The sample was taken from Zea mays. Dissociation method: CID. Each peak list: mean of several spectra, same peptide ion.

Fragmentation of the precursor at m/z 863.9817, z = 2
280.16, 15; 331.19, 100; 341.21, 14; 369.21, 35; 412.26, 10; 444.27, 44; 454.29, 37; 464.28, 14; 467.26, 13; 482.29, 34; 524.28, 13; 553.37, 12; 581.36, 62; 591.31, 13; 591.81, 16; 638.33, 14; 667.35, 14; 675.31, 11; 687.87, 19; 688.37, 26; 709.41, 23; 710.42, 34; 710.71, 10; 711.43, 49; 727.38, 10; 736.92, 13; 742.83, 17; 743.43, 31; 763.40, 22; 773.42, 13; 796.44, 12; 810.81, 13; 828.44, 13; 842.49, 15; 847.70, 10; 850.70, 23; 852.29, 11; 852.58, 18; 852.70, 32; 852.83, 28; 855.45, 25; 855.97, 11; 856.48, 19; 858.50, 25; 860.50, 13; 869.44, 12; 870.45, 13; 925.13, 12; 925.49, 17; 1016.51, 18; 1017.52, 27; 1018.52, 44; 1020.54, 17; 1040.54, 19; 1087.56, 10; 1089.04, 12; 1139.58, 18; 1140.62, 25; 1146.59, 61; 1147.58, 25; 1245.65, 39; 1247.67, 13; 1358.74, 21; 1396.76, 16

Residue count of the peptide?
16 residues in total.

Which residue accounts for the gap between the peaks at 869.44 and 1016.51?
The interval measures 147.07 and matches phenylalanine (F), residue mass 147.07.

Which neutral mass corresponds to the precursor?
Result 1725.949 Da; calc: (m/z − 1.00728) × 2.

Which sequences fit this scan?
* APSLLVQC[Carbamidomethyl]FPGLLPSK (prob. 99%)

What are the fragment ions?
y3 331.19
y4 444.27
y7 711.43
y8 858.50
y9 1018.52
y10 1146.59
y11 1245.65
y12 1358.74
y15++ 828.44
b4 369.21
b5 482.29
b6 581.36
b7 709.41
b8 869.44
b9 1016.51
b13 1396.76
b5-H2O 464.28
a4 341.21
a5 454.29
a6 553.37
precursor-NH3++ 855.45
precursor-NH3++ M+1 855.97
precursor-NH3++ M+2 856.48
b8 M+1 870.45
y10 M+1 1147.58

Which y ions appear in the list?
y3, y4, y7, y8, y9, y10, y11, y12 and y15.